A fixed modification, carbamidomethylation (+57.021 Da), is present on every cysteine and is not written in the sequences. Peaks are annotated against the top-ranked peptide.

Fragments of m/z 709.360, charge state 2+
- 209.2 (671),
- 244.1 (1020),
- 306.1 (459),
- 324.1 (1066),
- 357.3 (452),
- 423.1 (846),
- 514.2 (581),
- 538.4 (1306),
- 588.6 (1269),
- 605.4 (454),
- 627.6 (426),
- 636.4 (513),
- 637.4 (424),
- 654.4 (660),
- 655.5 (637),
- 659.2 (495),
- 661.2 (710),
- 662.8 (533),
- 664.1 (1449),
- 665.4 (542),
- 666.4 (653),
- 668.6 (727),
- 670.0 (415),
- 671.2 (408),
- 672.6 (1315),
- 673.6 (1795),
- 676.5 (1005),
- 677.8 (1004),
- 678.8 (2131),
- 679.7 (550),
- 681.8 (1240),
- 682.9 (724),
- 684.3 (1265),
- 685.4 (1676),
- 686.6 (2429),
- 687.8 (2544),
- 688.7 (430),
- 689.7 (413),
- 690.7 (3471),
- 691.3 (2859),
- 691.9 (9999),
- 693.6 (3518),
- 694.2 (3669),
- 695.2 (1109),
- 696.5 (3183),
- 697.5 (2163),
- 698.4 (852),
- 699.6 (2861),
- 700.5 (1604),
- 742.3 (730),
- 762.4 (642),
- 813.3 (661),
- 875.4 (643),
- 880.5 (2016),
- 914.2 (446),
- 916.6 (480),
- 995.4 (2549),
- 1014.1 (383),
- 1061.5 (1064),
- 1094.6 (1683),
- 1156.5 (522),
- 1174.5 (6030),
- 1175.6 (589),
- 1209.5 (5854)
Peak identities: {"244.1": "y2", "357.3": "y3", "605.4": "y5", "676.5": "y6", "880.5": "y8", "995.4": "y9", "1094.6": "y10", "1209.5": "y11", "209.2": "b2", "324.1": "b3", "423.1": "b4", "538.4": "b5", "742.3": "b7", "813.3": "b8", "914.2": "b9", "1061.5": "b10", "1174.5": "b11", "659.2": "y6-NH3", "306.1": "b3-H2O", "1156.5": "b11-H2O", "1175.6": "b11 13C"}
Possible identities:
- AHDVDGFATFIPK, probability 99%
PTMs: none
Monoisotopic mass: 1416.7038 Da
Matched intensity: 32%
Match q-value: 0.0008
Precursor neutral mass: 1416.705 Da

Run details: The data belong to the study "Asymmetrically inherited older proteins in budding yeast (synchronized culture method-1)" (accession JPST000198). Sample organism: Saccharomyces cerevisiae. Sample conditions: material: daughter cells; treatment: alpha-factor synchronization; time: one cell cycle after G1 release; fraction: fraction 8. Cleaved with trypsin. Recorded on LTQ Orbitrap. Fragment m/z values are accurate only to about 0.5.